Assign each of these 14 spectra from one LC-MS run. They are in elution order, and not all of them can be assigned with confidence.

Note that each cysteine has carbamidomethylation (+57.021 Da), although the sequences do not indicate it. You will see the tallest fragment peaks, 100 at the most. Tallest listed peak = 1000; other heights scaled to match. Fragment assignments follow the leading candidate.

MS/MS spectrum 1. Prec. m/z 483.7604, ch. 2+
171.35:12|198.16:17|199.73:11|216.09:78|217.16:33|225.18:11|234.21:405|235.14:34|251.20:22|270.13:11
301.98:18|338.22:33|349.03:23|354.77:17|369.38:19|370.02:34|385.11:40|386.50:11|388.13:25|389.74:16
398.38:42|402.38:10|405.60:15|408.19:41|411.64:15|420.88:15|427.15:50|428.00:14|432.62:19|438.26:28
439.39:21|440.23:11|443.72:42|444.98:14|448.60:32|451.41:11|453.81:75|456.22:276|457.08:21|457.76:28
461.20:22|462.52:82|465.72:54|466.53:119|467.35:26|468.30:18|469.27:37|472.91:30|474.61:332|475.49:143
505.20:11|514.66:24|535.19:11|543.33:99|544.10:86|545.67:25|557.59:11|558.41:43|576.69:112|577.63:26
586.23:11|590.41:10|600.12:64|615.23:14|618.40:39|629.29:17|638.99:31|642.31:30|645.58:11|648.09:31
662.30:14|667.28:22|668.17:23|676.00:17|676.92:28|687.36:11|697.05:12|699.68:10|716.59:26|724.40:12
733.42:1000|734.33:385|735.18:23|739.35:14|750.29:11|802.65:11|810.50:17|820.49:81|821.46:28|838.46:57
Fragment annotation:
| m/z | ion |
|---|---|
| 234.21 | y2 +SK |
| 398.38 | b3 +RIQ |
| 618.40 | b5 +GY |
| 733.42 | b6 +D |
| 820.49 | b7 +S |
| 438.26 | b4-NH3 |
| 474.61 | precursor-H2O^2 |
| 734.33 | b6+i |
| 821.46 | b7+i |
Top candidate: RIQGYDSK, probability 70%

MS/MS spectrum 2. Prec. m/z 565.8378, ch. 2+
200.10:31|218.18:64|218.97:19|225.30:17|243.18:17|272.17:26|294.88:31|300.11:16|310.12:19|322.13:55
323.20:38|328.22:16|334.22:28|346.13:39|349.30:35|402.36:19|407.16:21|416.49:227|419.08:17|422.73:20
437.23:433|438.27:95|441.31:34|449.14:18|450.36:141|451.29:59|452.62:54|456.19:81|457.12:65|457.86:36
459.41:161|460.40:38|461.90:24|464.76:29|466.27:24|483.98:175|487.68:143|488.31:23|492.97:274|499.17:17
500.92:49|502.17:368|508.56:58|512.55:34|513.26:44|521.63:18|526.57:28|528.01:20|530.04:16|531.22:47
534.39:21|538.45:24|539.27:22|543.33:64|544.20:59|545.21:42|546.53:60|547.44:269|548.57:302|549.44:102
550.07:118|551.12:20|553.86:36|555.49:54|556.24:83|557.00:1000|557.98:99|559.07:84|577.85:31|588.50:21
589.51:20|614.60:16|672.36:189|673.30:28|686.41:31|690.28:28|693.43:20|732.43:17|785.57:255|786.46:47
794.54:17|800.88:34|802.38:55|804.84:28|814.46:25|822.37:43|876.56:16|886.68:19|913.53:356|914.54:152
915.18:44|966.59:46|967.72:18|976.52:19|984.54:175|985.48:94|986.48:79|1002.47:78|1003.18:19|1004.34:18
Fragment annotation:
| m/z | ion |
|---|---|
| 218.18 | y2 +AK |
| 459.41 | y4 +LK |
| 416.49 | y7^2 +RSE |
| 456.19 | b4 |
| 543.33 | b5 +S |
| 672.36 | b6 +E |
| 785.57 | b7 +L |
| 913.53 | b8 +K |
| 984.54 | b9 +A |
| 492.97 | b9^2 |
| 441.31 | y4-H2O |
| 814.46 | y7-NH3 |
| 966.59 | b9-H2O |
| 272.17 | a3 |
| 557.00 | precursor-H2O^2 |
| 460.40 | y4+i |
| 673.30 | b6+i |
| 786.46 | b7+i |
| 914.54 | b8+i |
| 967.72 | b9-H2O+i |
| 985.48 | b9+i |
Top candidate: LADRSELKAK, probability 90%
Modifications: none; Theoretical neutral mass: 1129.6455 Da; Explained intensity: 43%

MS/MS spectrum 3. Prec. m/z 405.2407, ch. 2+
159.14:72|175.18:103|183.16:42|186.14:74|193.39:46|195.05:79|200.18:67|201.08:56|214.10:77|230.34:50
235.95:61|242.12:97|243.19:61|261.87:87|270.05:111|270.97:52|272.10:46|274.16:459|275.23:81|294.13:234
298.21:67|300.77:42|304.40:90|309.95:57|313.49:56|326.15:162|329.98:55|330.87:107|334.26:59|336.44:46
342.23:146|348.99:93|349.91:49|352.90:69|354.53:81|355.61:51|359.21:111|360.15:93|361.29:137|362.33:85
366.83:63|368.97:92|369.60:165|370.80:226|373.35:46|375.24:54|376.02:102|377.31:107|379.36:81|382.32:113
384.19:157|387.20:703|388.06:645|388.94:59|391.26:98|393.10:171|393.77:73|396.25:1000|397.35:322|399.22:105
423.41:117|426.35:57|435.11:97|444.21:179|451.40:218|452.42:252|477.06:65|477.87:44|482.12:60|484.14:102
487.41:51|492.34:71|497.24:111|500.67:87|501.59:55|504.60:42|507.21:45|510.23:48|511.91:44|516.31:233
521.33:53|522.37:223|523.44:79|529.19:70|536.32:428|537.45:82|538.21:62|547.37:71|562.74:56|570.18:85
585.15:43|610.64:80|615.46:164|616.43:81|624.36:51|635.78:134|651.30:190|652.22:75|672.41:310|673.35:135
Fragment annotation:
| m/z | ion |
|---|---|
| 175.18 | y1 +R |
| 274.16 | y2 +V |
| 516.31 | y4 +IE |
| 615.46 | y5 +V |
| 672.41 | y6 +G |
| 195.05 | b2 +HG |
| 294.13 | b3 +V |
| 536.32 | b5 +IE |
| 396.25 | precursor-H2O^2 |
| 537.45 | b5+i |
| 616.43 | y5+i |
| 673.35 | y6+i |
Top candidate: HGVIEVR, probability 25%

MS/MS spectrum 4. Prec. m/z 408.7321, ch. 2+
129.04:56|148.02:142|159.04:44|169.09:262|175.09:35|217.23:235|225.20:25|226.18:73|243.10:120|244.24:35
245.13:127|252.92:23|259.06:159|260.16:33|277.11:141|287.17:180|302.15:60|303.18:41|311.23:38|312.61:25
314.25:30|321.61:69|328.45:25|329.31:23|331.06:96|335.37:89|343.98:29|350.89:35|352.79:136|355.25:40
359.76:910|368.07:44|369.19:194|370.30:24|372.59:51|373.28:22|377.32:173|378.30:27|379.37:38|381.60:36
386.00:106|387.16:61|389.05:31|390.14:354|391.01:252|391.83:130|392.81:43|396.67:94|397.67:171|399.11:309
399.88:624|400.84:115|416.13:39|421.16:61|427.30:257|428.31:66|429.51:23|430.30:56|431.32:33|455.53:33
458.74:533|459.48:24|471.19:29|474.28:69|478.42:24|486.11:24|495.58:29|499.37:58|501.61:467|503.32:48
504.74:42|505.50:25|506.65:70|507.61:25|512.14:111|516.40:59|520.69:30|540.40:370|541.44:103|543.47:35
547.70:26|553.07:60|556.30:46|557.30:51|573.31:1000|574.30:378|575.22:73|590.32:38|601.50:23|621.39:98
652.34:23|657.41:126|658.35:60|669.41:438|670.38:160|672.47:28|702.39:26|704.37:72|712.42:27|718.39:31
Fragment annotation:
| m/z | ion |
|---|---|
| 148.02 | y1 +E |
| 277.11 | y2 +E |
| 390.14 | y3 +L |
| 503.32 | y4 +L |
| 574.30 | y5 +A |
| 702.39 | y6 +K |
| 243.10 | b2 +NK |
| 314.25 | b3 +A |
| 427.30 | b4 +L |
| 540.40 | b5 +L |
| 669.41 | b6 +E |
| 335.37 | b6^2 |
| 259.06 | y2-H2O |
| 556.30 | y5-H2O |
| 225.20 | b2-H2O |
| 226.18 | b2-NH3 |
| 652.34 | b6-NH3 |
| 399.88 | precursor-H2O^2 |
| 428.31 | b4+i |
| 541.44 | b5+i |
| 575.22 | y5+i |
| 670.38 | b6+i |
Top candidate: NKALLEE, probability 85%
Modifications: none; Theoretical neutral mass: 815.4389 Da; Explained intensity: 32%

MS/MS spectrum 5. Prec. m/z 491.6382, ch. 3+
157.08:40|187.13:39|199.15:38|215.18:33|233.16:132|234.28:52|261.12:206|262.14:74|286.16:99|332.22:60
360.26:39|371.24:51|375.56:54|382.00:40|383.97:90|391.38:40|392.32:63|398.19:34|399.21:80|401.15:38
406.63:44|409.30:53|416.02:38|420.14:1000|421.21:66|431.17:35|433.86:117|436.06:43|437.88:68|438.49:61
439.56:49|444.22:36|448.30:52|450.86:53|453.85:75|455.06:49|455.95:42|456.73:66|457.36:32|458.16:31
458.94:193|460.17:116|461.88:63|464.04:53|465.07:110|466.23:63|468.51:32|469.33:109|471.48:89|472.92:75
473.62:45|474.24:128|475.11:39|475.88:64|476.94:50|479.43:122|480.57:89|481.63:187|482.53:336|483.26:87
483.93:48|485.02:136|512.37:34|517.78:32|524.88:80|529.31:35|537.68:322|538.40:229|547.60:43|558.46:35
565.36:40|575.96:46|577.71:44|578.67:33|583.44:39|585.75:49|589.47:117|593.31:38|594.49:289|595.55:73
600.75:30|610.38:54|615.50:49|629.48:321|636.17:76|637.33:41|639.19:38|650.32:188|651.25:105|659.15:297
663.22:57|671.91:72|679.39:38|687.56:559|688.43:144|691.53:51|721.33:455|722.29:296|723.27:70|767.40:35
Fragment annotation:
| m/z | ion |
|---|---|
| 481.63 | y9^2 |
| 537.68 | y10^2 +I |
| 594.49 | y11^2 +I |
| 659.15 | y12^2 +E |
| 687.56 | y13^2 +G |
| 458.94 | y13^3 |
| 286.16 | b3 +VGE |
| 399.21 | b4 +I |
| 512.37 | b5 +I |
| 433.86 | b13^3 or y12-H2O^3 |
Top candidate: VGEIISGSVKKVTR, probability 95%
Modifications: none; Theoretical neutral mass: 1471.8722 Da; Explained intensity: 22%

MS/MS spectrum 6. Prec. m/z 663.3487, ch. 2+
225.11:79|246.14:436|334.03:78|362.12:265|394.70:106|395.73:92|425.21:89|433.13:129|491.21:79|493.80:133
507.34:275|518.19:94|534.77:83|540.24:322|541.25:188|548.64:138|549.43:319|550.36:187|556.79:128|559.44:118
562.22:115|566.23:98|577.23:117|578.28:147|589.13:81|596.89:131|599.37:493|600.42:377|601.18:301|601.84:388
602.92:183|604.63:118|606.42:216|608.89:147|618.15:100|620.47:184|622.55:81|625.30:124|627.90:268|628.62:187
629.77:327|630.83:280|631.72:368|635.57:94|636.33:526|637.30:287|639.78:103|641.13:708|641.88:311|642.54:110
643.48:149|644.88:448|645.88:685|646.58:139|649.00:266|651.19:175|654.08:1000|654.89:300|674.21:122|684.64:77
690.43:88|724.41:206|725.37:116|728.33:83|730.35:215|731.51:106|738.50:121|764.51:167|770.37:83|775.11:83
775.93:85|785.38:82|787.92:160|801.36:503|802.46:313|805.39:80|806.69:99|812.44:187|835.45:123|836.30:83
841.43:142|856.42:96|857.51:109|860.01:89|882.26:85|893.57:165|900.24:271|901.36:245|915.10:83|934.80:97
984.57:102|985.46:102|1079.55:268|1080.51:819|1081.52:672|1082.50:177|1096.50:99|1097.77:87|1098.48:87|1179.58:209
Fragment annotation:
| m/z | ion |
|---|---|
| 246.14 | y2 +VK |
| 636.33 | y6 |
| 764.51 | y7 +K |
| 893.57 | y8 +E |
| 1079.55 | y10 +DA |
| 540.24 | y10^2 |
| 362.12 | b3 +FVD |
| 433.13 | b4 +A |
| 562.22 | b5 +E |
| 690.43 | b6 +K |
| 1080.51 | b10 |
| 1179.58 | b11 +V |
| 730.35 | b7-NH3 |
| 334.03 | a3 |
| 654.08 | precursor-H2O^2 |
| 637.30 | y6+i |
| 731.51 | b7-NH3+i |
| 1081.52 | b10+i |
Top candidate: FVDAEKGFADVK, probability 80%

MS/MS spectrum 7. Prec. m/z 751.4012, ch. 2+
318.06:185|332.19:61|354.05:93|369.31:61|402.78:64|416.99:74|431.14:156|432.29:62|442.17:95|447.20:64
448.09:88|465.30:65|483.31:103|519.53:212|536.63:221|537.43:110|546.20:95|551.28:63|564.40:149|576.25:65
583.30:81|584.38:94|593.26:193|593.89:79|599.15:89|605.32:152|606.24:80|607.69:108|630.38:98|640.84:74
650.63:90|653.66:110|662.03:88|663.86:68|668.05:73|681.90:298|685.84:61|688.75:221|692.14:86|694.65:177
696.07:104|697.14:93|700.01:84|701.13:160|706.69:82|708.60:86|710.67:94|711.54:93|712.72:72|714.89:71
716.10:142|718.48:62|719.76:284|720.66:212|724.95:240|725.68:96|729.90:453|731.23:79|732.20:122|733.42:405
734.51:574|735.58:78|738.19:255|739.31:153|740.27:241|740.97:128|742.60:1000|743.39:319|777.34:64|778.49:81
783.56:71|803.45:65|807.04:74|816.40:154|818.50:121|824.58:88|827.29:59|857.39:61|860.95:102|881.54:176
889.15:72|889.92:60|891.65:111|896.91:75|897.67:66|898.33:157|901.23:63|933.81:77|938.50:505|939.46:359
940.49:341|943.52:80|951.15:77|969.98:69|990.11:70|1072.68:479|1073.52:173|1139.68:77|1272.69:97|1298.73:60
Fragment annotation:
| m/z | ion |
|---|---|
| 369.31 | y3 +HGR |
| 583.30 | y5 +TL |
| 824.58 | y8 +GAL |
| 881.54 | y9 +G |
| 938.50 | y10 +G |
| 519.53 | y11^2 +V |
| 605.32 | y13^2 +TA |
| 564.40 | b5 |
| 447.20 | b4-H2O |
| 546.20 | b5-H2O |
| 593.26 | a6 |
| 742.60 | precursor-H2O^2 |
| 939.46 | y10+i |
Top candidate: EYTAVGGGALTLHGR, probability 95%
Modifications: none; Theoretical neutral mass: 1500.7685 Da; Explained intensity: 22%

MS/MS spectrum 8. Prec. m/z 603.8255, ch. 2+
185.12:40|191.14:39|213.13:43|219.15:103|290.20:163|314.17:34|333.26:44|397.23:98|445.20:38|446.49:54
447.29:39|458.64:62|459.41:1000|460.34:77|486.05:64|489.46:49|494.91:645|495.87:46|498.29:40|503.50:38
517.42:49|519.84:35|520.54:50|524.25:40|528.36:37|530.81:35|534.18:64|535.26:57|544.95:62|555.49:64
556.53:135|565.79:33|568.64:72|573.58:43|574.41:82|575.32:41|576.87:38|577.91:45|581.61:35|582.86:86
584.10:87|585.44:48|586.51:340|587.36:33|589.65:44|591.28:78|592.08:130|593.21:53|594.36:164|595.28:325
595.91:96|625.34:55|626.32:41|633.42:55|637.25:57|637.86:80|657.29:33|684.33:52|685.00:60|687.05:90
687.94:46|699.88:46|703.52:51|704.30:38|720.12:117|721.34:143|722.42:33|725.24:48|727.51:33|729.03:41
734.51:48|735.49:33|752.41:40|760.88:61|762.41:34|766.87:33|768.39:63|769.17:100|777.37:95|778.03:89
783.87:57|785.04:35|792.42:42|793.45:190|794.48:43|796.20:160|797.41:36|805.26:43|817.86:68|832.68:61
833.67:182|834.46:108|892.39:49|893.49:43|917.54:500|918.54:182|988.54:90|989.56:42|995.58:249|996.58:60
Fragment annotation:
| m/z | ion |
|---|---|
| 445.20 | y4 |
| 574.41 | y5 +E |
| 721.34 | y6 +F |
| 917.54 | y8 +PV |
| 459.41 | y8^2 |
| 988.54 | y9 +A |
| 494.91 | y9^2 |
| 219.15 | b2 +AF |
| 290.20 | b3 +A |
| 633.42 | b6 +PVF |
| 762.41 | b7 +E |
| 191.14 | a2 |
| 575.32 | y5+i |
| 722.42 | y6+i |
| 918.54 | y8+i |
| 989.56 | y9+i |
Top candidate: AFAPVFEQAAR, probability 75%

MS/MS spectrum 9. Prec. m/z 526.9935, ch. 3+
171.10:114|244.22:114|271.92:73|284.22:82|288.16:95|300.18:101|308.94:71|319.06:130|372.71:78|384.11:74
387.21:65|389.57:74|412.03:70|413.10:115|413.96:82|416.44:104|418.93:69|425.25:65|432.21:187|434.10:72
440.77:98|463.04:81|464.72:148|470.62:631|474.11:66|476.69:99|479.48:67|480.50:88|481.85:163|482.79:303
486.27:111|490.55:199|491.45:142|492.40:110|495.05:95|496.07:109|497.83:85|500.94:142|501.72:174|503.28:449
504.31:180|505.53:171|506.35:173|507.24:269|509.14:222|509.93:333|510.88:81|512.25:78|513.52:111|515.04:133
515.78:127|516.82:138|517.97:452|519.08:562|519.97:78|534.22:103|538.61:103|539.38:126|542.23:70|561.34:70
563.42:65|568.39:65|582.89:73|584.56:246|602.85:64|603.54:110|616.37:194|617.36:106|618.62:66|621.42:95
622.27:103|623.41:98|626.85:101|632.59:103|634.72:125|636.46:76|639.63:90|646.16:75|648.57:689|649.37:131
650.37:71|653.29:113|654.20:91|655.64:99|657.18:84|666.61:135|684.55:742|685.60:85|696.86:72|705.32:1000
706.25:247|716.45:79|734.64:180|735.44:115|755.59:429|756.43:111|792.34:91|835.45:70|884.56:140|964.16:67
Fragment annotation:
| m/z | ion |
|---|---|
| 288.16 | y2 +LR |
| 416.44 | y3 +Q |
| 503.28 | y4 +S |
| 616.37 | y5 +L |
| 308.94 | y5^2 |
| 372.71 | y7^2 +GA |
| 506.35 | y10^2 +PLG |
| 584.56 | y11^2 +R |
| 648.57 | y12^2 +Q |
| 705.32 | y13^2 +L |
| 470.62 | y13^3 |
| 171.10 | b2 +GI |
| 284.22 | b3 +L |
| 568.39 | b5 +QR |
| 835.45 | b8 +PLG |
| 486.27 | y4-NH3 |
| 504.31 | y4+i |
Top candidate: GILQRPLGGALSQLR, probability 95%
Modifications: none; Theoretical neutral mass: 1577.9366 Da; Explained intensity: 28%

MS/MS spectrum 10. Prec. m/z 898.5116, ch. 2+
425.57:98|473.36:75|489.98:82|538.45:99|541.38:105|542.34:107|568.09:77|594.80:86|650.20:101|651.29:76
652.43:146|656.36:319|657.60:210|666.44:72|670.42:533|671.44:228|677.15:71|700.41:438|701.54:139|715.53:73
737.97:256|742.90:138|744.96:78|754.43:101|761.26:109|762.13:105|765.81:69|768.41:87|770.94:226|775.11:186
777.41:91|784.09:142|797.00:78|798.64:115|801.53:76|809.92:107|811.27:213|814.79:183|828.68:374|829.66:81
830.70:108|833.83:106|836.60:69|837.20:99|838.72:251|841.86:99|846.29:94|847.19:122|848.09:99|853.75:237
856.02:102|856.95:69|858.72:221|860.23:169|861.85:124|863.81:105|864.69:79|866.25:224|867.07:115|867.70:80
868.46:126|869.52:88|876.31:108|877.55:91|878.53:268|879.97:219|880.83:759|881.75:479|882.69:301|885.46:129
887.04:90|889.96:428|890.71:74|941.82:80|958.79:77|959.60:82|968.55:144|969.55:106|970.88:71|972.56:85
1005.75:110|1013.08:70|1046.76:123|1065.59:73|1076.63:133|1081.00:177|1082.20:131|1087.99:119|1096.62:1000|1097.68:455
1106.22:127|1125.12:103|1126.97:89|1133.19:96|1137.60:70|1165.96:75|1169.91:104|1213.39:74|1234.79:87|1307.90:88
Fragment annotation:
| m/z | ion |
|---|---|
| 700.41 | y6 |
| 828.68 | y7 +Q |
| 541.38 | b5 |
| 656.36 | b6 +D |
| 968.55 | b9 +KAL |
| 1096.62 | b10 +Q |
| 473.36 | y4-NH3 |
| 701.54 | y6+i |
| 829.66 | y7+i |
| 969.55 | b9+i |
| 1097.68 | b10+i |
Top candidate: AREAIDKALQPLLQET, probability 80%

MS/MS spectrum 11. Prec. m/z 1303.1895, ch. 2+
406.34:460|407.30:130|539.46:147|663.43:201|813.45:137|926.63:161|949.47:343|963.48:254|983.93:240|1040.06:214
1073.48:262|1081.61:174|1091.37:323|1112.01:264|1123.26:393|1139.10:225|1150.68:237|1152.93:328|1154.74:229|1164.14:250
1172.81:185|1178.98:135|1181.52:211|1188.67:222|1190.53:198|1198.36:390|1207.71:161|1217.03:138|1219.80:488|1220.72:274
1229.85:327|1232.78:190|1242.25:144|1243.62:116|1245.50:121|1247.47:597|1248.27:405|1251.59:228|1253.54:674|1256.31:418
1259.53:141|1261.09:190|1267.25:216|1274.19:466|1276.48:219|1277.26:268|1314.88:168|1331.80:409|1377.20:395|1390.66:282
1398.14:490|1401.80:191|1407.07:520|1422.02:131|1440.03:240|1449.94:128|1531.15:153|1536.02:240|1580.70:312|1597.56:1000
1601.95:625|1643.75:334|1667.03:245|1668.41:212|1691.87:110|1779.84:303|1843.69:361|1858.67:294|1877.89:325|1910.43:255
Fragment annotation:
| m/z | ion |
|---|---|
| 1251.59 | y12 |
| 813.45 | b7 |
| 926.63 | b8 +L |
| 1667.03 | b15 |
Top candidate: HLRSGDFLNVSKNPTATFESTGVK, probability 50%; GWLRQRLNSSADAADLAQDTFIR picked at isotope +1, probability 5%

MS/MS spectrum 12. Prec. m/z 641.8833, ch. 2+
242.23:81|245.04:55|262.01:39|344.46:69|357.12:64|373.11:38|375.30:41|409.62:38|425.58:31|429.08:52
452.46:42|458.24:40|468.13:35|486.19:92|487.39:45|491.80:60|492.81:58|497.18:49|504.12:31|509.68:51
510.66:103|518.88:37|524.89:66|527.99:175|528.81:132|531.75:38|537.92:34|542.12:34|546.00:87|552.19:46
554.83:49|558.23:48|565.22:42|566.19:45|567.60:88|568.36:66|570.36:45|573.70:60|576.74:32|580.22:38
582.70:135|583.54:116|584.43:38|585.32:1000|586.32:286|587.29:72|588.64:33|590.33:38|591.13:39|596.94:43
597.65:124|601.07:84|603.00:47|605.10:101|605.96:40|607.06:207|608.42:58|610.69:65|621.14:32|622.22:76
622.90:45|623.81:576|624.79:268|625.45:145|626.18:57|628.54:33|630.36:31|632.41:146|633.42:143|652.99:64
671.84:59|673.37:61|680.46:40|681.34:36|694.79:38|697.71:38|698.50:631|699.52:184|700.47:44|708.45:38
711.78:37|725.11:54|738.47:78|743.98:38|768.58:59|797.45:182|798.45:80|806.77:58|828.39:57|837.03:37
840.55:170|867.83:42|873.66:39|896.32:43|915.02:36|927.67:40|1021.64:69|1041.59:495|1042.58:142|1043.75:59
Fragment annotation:
| m/z | ion |
|---|---|
| 375.30 | y3 +LSR |
| 698.50 | y6 +IPL |
| 797.45 | y7 +V |
| 1041.59 | y9 +DE |
| 242.23 | b2 +LQ |
| 486.19 | b4 +DE |
| 1021.64 | b9 |
| 468.13 | b4-H2O |
| 458.24 | a4 |
| 585.32 | y5 or b5 |
| 699.52 | y6+i |
| 798.45 | y7+i |
| 1042.58 | y9+i |
Top candidate: LQDEVIPLLSR, probability 60%

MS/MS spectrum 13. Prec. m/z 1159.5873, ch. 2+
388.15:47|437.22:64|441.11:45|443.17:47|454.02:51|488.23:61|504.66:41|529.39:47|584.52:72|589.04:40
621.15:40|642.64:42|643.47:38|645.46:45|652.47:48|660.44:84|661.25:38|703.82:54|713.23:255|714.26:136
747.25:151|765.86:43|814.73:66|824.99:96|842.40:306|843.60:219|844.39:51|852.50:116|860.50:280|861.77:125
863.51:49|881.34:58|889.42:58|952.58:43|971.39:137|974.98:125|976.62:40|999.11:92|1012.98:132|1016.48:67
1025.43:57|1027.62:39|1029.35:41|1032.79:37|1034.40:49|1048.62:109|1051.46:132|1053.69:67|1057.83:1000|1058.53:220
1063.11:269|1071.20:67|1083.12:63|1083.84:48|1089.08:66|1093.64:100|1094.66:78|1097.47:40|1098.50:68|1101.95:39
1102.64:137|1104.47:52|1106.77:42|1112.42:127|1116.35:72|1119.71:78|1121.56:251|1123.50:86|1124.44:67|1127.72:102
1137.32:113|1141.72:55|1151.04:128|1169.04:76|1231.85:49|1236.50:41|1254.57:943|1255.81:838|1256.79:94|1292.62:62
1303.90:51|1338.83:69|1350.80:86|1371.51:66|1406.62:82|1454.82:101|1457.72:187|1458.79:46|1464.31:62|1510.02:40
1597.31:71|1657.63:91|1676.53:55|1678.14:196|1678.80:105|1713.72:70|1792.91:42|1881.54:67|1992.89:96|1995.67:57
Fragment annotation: -
Top candidate: no peptide assigned

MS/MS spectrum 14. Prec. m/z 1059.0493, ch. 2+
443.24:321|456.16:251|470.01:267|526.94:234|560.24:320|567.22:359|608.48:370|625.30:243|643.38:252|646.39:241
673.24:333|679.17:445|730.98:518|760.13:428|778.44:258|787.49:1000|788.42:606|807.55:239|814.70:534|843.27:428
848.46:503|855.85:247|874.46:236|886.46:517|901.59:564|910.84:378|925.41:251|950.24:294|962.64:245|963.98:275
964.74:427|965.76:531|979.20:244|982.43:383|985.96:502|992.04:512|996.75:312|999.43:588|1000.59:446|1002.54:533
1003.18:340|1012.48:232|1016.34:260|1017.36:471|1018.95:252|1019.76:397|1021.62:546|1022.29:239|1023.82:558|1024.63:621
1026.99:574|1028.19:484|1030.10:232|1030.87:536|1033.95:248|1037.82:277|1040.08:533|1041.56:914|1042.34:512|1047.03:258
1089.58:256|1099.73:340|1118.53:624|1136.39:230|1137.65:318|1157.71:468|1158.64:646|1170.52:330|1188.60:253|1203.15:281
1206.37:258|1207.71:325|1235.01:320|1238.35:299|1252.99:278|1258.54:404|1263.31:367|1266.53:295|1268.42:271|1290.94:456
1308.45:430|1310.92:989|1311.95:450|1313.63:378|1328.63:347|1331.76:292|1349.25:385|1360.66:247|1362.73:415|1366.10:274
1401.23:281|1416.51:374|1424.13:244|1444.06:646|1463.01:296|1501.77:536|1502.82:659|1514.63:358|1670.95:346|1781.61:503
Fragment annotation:
| m/z | ion |
|---|---|
| 787.49 | y7 |
| 886.46 | y8 +V |
| 999.43 | y9 +L |
| 1157.71 | y11 +SA |
| 643.38 | y12^2 +Q |
| 1501.77 | y14 +DT |
| 1118.53 | b11 |
| 526.94 | y10-H2O^2 |
| 963.98 | y18-H2O^2 |
| 470.01 | b5-H2O |
| 788.42 | y7+i |
| 1000.59 | y9+i |
Top candidate: DGDSIQDTQSALVLEDLIGK, probability 70%

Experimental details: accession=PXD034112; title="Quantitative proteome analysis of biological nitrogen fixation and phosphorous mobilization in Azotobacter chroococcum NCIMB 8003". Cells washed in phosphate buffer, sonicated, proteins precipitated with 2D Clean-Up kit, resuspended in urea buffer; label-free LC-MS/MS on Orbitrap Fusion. Sample conditions: organism: Azotobacter chroococcum; strain: NCIMB 8003; material: cells. The sample was digested using trypsin. Fragment spectra were generated by CID and measured on Orbitrap Fusion. Fragments were measured at unit resolution, so match them within 0.5 m/z.